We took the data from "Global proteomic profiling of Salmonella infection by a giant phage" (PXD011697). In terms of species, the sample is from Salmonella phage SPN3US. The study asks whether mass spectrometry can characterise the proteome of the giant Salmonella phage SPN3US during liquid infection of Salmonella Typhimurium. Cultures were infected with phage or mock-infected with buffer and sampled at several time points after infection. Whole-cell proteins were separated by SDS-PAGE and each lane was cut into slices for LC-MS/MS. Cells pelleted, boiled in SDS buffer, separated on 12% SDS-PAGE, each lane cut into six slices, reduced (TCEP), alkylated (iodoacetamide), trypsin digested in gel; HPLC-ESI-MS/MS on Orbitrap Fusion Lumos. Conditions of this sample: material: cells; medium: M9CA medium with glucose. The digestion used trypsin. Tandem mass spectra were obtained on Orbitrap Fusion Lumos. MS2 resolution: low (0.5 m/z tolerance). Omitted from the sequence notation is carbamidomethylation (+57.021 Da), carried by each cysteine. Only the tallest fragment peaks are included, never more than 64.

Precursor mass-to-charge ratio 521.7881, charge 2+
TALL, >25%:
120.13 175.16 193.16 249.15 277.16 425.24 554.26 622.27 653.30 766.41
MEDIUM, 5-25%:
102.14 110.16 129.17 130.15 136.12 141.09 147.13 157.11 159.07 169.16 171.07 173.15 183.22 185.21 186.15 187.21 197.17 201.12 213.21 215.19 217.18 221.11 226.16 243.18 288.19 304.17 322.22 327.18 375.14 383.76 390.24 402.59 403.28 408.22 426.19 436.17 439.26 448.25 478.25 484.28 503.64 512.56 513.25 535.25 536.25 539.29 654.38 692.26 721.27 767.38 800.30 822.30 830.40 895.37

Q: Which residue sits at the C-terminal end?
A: Arginine (R)

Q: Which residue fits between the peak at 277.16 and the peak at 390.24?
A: A residue mass of 113.08, that of leucine or isoleucine (L/I), matches the observed gap of 113.08.

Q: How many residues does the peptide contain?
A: Length: 8 residues.

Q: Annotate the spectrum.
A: 175.16 (y1 +R), 288.19 (y2 +I), 425.24 (y3 +H), 554.26 (y4 +E), 653.30 (y5 +V), 327.18 (y5²⁺), 766.41 (y6 +L), 383.76 (y6²⁺), 895.37 (y7 +E), 448.25 (y7²⁺), 277.16 (b2 +FE), 390.24 (b3 +L), 157.11 (y1-H2O), 408.22 (y3-NH3), 249.15 (a2), 512.56 (precursor-H2O²⁺), 110.16 (imm H), 426.19 (y3 13C), 654.38 (y5 13C), 767.38 (y6 13C)

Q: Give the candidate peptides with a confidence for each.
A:
* FELVEHIR, probability 99%

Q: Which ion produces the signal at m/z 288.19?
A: You are looking at y2 at m/z 288.19, which corresponds to the last 2 residues (IR), charge 1+.

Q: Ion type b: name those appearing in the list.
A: b2 and b3.

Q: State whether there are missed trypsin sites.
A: Count: 0.